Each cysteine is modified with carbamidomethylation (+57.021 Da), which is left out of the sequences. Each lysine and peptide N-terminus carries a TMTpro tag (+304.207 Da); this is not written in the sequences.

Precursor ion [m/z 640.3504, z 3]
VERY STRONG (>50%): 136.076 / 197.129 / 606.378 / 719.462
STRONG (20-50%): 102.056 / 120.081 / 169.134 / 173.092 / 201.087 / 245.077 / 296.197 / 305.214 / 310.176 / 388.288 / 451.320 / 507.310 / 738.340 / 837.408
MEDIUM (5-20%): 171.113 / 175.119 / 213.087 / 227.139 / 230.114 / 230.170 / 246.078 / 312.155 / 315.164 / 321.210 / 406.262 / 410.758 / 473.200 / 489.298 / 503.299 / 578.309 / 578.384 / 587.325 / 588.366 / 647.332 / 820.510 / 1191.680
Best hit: TTVITQGADPVVVAED (probable, 85%)
Modified residues: only the fixed ones; Elemental formula: C77[13C]7H140N18[15N]2O30; Theoretical neutral mass: 1918.0220 Da; Precursor error: +3.8 ppm; Intensity explained: 40%; Cleavages seen: 5 of 15
Fragment matches:
immonium E	102.056
y2-18	245.077
internal PVV	296.197
tag ion	305.214
internal DPV	312.155
b1	406.262
b2-18	489.298
b2	507.310
a3	578.384
b3-18	588.366
b3	606.378
b4	719.462
b5	820.510

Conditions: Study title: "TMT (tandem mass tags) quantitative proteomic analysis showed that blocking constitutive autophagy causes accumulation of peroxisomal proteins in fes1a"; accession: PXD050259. In terms of species, the sample is from Arabidopsis thaliana. Sample details: material: seedlings; medium: MS solid medium. Enzyme: trypsin. Acquired on Q Exactive HF with HCD.